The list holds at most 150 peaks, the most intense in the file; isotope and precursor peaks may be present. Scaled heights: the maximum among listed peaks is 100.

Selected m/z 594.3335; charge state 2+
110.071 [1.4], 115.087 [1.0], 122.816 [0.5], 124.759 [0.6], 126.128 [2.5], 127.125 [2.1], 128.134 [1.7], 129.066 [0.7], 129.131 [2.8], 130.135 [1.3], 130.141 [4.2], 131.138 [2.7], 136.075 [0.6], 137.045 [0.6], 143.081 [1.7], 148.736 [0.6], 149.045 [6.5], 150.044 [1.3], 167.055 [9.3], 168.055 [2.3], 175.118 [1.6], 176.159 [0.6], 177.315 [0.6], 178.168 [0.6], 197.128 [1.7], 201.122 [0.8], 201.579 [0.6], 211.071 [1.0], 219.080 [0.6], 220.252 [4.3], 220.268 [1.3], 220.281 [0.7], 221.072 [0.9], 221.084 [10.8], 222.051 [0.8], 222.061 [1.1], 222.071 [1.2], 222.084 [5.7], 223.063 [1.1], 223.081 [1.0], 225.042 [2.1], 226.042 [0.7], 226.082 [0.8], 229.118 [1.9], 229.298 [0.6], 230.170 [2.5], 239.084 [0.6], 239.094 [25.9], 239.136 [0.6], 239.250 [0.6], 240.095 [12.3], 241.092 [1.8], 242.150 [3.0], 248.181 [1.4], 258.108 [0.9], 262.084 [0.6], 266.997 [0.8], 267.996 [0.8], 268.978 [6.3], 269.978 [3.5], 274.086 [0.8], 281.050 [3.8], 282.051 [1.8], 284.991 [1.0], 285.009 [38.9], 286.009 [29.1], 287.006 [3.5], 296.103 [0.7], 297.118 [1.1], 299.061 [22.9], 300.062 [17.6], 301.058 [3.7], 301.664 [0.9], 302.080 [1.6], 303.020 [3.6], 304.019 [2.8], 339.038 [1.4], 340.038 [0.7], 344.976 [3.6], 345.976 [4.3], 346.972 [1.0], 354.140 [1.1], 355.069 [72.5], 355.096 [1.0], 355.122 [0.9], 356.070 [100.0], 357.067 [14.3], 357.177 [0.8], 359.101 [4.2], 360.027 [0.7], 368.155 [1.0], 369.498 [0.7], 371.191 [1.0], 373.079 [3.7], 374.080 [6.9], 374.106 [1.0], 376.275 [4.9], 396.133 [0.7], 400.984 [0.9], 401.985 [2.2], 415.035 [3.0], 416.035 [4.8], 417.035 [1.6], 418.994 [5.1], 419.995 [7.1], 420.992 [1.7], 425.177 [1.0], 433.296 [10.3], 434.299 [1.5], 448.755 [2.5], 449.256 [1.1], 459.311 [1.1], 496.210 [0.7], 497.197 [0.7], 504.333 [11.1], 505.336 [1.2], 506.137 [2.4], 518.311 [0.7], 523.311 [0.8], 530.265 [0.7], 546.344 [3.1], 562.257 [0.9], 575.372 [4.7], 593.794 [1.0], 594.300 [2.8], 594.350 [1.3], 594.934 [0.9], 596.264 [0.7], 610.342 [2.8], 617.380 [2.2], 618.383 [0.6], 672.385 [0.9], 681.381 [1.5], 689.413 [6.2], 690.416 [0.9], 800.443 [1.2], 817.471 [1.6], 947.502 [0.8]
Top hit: AAVEQNAAGK[TMT6plex]
Certainty: 90%
Modifications: a TMT 6/10/11-plex tag on K10 | Chemical formula: C47[13C]4H87N14[15N]O17 | Calculated monoisotopic mass: 1186.6509 Da | Error: +1.3 ppm | Intensity explained: 12% | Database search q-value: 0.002 | From protein: PEP-CTERM system TPR-repeat protein PrsT (prsT, A0A6P1ZFK3) | Protein positions: 158-167 | Order taken from the database: none
Peak assignments: a(2) 115.087, reporter ion 126.128, reporter ion 127.125, reporter ion 128.134, reporter ion 129.131, reporter ion 130.135, reporter ion 130.141, reporter ion 131.138, b(2) 143.081, tag ion 230.170, b(3) 242.150, b(4) 371.191, y(1) 376.275, y(2) 433.296, y(2) 13C 434.299, y(3) 504.333, y(3) 13C 505.336, y(4) 575.372, b(6)-NH3 596.264, y(5)-NH3 672.385, y(5) 689.413, y(5) 13C 690.416, y(6)-NH3 800.443, y(6) 817.471

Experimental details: The analysed material came from Oceanidesulfovibrio marinus. Experimental condition: run type: fraction series; strain: CS1; material: cells. Protease used: trypsin. Note that the data were acquired on Q Exactive Plus with HCD fragmentation.